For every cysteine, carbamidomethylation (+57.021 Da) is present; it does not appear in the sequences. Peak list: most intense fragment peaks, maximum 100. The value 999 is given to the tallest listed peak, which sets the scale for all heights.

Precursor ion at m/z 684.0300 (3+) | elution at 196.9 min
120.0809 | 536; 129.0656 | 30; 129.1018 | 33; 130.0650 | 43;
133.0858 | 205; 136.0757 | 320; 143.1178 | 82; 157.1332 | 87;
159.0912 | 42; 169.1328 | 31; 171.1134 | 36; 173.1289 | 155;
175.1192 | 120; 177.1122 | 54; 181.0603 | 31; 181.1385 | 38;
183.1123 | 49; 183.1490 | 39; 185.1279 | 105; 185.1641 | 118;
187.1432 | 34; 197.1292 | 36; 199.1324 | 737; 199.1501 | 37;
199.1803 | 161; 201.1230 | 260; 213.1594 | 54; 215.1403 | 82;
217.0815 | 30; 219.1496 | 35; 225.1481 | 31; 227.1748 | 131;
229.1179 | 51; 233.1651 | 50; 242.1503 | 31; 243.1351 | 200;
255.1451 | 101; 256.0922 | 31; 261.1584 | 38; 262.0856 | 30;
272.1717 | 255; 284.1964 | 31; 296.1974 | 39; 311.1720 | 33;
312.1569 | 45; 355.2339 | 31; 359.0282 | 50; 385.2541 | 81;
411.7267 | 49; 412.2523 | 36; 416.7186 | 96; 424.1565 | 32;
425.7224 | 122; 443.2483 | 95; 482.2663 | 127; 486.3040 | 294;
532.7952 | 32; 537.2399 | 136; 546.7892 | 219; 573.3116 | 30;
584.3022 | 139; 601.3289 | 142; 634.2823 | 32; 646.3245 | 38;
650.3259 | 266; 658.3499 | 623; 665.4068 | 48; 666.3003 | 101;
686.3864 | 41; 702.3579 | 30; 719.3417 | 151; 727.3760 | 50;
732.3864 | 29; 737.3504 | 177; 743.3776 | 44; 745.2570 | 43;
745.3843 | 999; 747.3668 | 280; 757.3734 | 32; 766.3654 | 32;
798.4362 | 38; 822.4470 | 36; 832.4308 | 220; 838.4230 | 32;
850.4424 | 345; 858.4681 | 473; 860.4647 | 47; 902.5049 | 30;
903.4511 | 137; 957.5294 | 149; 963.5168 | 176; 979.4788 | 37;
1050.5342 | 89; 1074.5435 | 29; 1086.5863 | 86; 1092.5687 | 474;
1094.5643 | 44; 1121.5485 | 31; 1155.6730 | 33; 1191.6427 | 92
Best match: DGHNLISLLEVLSGDTLPR as its M+1 isotope
Certainty: 90%
Mods: none
Elemental formula: C89H149N25O30
Calculated monoisotopic mass: 2048.0902 Da
Matched intensity: 64%
Protein match: Dystonin (DST, Q03001)
Peak identities: 173.13 (internal IS-CO), 175.12 (y(1)), 183.11 (internal IS-H2O), 185.16 (internal VL-CO), 187.14 (internal TL-CO), 197.13 (internal TL-H2O), 199.18 (internal LI-CO), 201.12 (internal IS), 213.16 (internal VL), 215.14 (internal TL), 217.08 (internal DT), 227.17 (internal LI), 229.12 (internal EV), 243.14 (internal LE), 255.15 (y(2)-NH3), 272.17 (y(2)), 385.25 (y(3)), 416.72 (b(8)-H2O 2+), 424.16 (b(4)), 425.72 (b(8) 2+), 443.25 (internal SLLE), 482.27 (b(9) 2+), 486.30 (y(4)), 537.24 (b(5)), 546.79 (b(10) 2+), 584.30 (y(5)-NH3), 601.33 (y(5)), 650.33 (b(6)), 658.35 (y(6)), 719.34 (b(7)-H2O), 727.38 (y(7)-H2O), 737.35 (b(7)), 745.38 (y(7)), 822.45 (a(8)), 832.43 (b(8)-H2O), 850.44 (b(8)), 858.47 (y(8)), 957.53 (y(9)), 963.52 (b(9)), 1074.54 (b(10)-H2O), 1086.59 (y(10)), 1092.57 (b(10)), 1191.64 (b(11))

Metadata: Taxon: Homo sapiens. Digestion was done with trypsin. Which fragmentation method? HCD.